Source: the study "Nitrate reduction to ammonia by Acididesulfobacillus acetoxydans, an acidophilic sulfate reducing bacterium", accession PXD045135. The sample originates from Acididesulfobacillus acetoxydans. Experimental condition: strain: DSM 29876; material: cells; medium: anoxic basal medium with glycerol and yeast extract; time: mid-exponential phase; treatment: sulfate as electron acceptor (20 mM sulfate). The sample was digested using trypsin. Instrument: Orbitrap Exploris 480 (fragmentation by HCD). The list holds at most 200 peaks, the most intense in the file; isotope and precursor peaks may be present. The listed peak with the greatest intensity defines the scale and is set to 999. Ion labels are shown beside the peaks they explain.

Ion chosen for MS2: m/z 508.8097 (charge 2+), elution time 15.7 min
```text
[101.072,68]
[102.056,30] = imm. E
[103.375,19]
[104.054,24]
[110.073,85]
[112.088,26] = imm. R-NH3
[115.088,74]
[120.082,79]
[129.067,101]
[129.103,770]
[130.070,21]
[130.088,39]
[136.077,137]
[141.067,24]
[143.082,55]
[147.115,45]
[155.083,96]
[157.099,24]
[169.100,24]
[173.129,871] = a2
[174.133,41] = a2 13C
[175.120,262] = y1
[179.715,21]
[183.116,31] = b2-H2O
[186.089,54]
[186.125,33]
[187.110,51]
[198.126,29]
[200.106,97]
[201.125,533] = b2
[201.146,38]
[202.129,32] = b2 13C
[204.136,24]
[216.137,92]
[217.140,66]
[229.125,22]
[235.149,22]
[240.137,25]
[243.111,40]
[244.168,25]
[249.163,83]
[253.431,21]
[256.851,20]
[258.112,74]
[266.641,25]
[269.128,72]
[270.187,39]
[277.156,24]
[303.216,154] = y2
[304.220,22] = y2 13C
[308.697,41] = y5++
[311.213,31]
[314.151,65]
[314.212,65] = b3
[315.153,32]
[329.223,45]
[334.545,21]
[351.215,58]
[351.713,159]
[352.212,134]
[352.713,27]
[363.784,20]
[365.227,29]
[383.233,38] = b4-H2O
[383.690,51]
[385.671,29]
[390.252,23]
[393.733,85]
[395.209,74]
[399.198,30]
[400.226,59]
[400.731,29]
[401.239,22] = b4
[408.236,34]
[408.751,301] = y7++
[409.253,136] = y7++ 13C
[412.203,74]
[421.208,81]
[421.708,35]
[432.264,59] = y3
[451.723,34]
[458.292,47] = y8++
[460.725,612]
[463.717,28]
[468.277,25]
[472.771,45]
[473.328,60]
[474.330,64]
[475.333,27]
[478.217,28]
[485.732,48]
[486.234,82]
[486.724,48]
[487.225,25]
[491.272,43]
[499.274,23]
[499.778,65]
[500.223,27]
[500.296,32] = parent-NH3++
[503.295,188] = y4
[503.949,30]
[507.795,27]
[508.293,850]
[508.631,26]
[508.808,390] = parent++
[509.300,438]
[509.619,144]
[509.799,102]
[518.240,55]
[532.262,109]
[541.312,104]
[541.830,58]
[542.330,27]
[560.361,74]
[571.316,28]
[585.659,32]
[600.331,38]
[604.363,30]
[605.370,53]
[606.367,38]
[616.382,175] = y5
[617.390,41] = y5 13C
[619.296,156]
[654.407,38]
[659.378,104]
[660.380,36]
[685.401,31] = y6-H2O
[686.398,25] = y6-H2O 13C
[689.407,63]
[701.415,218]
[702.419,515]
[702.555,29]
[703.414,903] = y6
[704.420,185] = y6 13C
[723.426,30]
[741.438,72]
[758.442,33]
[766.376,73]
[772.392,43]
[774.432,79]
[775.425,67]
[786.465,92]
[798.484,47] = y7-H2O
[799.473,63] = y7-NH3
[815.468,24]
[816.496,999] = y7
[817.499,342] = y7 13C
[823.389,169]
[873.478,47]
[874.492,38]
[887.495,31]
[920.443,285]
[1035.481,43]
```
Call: TVLSLAEKR
P(correct): 99%
Bond coverage: 8 of 8
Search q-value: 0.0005
From protein: Branched-chain-amino-acid aminotransferase (ilvE, A0A8S0WG78)
Precursor neutral mass: 1015.605 Da
Order taken from the database: none